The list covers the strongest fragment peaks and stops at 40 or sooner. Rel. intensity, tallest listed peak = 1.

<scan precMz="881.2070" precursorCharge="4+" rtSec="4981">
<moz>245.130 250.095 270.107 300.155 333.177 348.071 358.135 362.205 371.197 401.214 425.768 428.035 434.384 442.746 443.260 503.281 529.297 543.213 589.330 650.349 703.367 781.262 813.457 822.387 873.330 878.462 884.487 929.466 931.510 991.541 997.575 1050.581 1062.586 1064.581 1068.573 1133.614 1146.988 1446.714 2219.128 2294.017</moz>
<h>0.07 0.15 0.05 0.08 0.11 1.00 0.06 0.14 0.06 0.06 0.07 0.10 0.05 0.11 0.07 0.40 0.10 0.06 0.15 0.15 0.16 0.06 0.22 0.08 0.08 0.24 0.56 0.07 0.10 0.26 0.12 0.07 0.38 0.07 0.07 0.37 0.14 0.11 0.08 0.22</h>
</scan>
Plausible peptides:
- KGTEIVANAIADSEAFSIAGGGDTLAAIDLFGIADK	90%
Calculated mass: 3520.7937 Da
Precursor mass error: +1.5 ppm
Share of listed intensity explained: 49%
Bonds covered: 11 of 35
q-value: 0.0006
Precursor neutral mass: 3520.799 Da
Order not shown by the fragments: K1-I5, V6-N8, A11-L25, D29-L30, G32-I33, A34-K36
What each peak is: {"300.16": "int(IAD)", "333.18": "y3", "442.75": "b9(2+)", "503.28": "y5", "529.30": "b5", "650.35": "y6", "813.46": "b8", "878.46": "y8", "884.49": "b9", "991.54": "y9", "997.58": "b10", "1050.58": "b11-H2O", "1062.59": "y10", "1133.61": "y11"}

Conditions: Proteomics-type runs of Bacillus samples. Conditions of this sample: organism: Bacillus sp. Proteins were proteolysed with trypsin.